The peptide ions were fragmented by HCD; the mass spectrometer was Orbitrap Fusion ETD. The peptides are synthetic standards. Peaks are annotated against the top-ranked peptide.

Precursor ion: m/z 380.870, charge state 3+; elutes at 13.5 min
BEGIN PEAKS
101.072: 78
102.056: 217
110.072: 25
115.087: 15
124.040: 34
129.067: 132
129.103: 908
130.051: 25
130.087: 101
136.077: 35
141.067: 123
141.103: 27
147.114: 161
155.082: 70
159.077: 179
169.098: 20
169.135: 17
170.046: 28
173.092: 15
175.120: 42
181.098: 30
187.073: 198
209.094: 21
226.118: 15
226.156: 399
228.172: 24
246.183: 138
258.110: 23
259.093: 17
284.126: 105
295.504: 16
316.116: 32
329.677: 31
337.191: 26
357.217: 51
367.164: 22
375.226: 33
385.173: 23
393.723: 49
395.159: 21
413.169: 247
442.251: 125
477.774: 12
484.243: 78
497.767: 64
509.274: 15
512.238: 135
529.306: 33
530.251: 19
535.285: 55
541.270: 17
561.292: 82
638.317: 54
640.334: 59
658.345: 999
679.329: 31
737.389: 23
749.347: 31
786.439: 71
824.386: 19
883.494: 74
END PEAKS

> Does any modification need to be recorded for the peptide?
None.

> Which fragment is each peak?
147.114 (y1 +K) | 246.183 (y2 +V) | 375.226 (y3 +E) | 561.292 (y5 +GE) | 658.345 (y6 +P) | 329.677 (y6 2+) | 786.439 (y7 +K) | 393.723 (y7 2+) | 883.494 (y8 +P) | 442.251 (y8 2+) | 477.774 (y9 2+ +A) | 187.073 (b2 +GE) | 258.110 (b3 +A) | 129.103 (y1-H2O) | 130.087 (y1-NH3) | 228.172 (y2-H2O) | 357.217 (y3-H2O) | 640.334 (y6-H2O) | 749.347 (b8-NH3) | 159.077 (a2) | 141.103 (int. AP-CO) | 155.082 (int. PG) | 169.098 (int. AP) | 226.156 (int. PK) | 259.093 (int. EE) | 284.126 (int. PGE) | 316.116 (int. GEE) | 413.169 (int. PGEE) | 509.274 (int. PKPGE) | 512.238 (int. PGEEV) | 638.317 (int. PKPGEE) | 102.056 (imm(E))

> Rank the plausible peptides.
GEAPKPGEEVK
Estimated confidence: very high

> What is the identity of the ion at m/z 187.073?
For m/z 187.073, the assignment is b2: the first 2 residues (GE), charge 1+.

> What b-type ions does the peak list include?
b2 and b3.